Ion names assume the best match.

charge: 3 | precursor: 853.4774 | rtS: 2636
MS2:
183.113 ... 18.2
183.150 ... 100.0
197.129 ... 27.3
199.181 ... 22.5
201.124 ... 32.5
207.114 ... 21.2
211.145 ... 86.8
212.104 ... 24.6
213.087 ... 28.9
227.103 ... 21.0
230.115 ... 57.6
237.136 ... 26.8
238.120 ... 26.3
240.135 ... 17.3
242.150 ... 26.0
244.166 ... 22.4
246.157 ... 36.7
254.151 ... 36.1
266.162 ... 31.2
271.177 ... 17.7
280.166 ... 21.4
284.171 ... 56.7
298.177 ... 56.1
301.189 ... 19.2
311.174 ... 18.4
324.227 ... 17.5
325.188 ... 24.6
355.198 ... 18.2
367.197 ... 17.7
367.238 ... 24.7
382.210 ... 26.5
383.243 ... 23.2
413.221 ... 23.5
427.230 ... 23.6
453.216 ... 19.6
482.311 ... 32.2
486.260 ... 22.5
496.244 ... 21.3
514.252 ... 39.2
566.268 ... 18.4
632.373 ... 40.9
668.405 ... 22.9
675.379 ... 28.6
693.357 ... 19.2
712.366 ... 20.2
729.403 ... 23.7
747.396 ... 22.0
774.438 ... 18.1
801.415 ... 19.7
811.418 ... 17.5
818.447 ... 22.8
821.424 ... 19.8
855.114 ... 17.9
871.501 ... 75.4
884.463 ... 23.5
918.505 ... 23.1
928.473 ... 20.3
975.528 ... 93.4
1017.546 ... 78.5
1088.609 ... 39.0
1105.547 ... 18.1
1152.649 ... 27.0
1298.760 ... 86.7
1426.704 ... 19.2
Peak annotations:
- y2 +HK, 284.171
- y3 +V, 383.243
- y4 +V, 482.311
- y6 +SV, 668.405
- y8 +SY, 918.505
- y9 +G, 975.528
- y10 +L, 1088.609
- y12 +PL, 1298.760
- y15++ +SSE, 801.415
- b7, 747.396
- y2-H2O, 266.162
- b3-H2O, 254.151
- b4-H2O, 382.210
- b7-H2O, 729.403
- a3, 244.166
- internal PLS-H2O, 280.166
- internal PLS, 298.177
- internal PLL, 324.227
- internal PLSSE, 514.252
Proposed sequence: GLTQLSFPLSSEPLLGSYSVVVHK - probable
PTMs: none; Molecular formula: C118H188N28O35; Monoisotopic mass: 2557.3792 Da; Mass error: +12.2 ppm; Intensity explained: 35%; Precursor neutral mass: 2557.410 Da; Residues the ladder does not order: G1-F7, P8-L9, S10-E12, P13-L14, S17-Y18, S19-V20, H23-K24

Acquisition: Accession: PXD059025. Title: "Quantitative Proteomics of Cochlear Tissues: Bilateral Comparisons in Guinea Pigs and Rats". Organisms in this study: Rattus norvegicus and Cavia porcellus. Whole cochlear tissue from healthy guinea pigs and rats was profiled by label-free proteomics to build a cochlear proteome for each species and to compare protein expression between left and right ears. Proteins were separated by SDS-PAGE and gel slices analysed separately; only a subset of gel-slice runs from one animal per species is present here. Conditions of this sample: run type: fraction series; material: cochlea (whole tissue); health: healthy; extract: SDS-PAGE in-gel trypsin digest; fraction: gel slice 2. Digestion protease: trypsin. Precursors were fragmented using HCD; instrument: Q Exactive.